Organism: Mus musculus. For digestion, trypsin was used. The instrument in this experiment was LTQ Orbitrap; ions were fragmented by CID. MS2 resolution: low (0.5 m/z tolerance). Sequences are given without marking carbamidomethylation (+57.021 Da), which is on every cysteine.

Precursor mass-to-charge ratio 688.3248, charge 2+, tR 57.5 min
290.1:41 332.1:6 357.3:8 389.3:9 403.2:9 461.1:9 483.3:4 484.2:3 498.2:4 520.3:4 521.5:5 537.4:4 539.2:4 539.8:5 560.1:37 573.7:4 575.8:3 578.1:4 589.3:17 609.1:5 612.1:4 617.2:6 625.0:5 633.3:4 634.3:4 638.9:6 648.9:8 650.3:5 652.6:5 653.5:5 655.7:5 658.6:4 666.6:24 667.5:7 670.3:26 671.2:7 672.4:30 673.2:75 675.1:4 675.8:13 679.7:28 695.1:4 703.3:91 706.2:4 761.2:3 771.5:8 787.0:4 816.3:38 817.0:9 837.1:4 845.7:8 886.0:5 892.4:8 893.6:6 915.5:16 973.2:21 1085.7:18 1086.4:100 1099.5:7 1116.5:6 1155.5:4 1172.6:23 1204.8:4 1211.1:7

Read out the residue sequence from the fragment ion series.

Precursor m/z = 688.3248, charge = 2+, neutral mass = 1374.635 Da.

The y series goes from the C-terminus, and its starting value is water plus a proton (19.018):
y2 290.1: +271.1 = a gap (could be D + R, in either order)
y3 403.2: +113.1 = L/I
y4 589.3: +186.1 = W
y5 703.3: +114.0 = N
y6 816.3: +113.0 = L/I
y7 915.5: +99.2 = V
y9 1172.6: +257.1 = a gap (could be A + W, or C(+57.02) + P, or E + K/Q, or R + T, in either order)
Last y ion to MH+: 203.0 = residues left unassigned

The b series goes from the N-terminus, and its starting value is a proton (1.007):
b ion 332.1: +331.1 = residues left unassigned
b ion 461.1: +129.0 = E
b ion 560.1: +99.0 = V
b ion 673.2: +113.1 = L/I
b ion 973.2: +300.0 = a gap (could be H + Y, or N + W, in either order)
b ion 1086.4: +113.2 = L/I
Going from the last b ion to the whole peptide (MH+ minus water): 271.2 = a gap (could be D + R, in either order)

From b 332.1, y 1172.6 and the neutral mass: 128.1 = K/Q

These singly charged ions give only part of the sequence: [203.0 Da](K/Q)EVLNWL[271.1 Da]. Each L may be isoleucine.

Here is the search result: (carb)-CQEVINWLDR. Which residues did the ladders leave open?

(carb)-C(cam) accounts for the 203.0 gap (calc. 203.036).
DR accounts for the 271.1 gap (calc. 271.128).
The peptide's calculated mass is 1374.635 Da.

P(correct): 0.90
Labelled peaks:
b8	1086.4
y5	703.3
b5	673.2
y2	290.1
y6	816.3
b4	560.1
y9	1172.6
b7	973.2
y4	589.3
y7	915.5
b3	461.1
y3	403.2
b2	332.1
y9-NH3	1155.5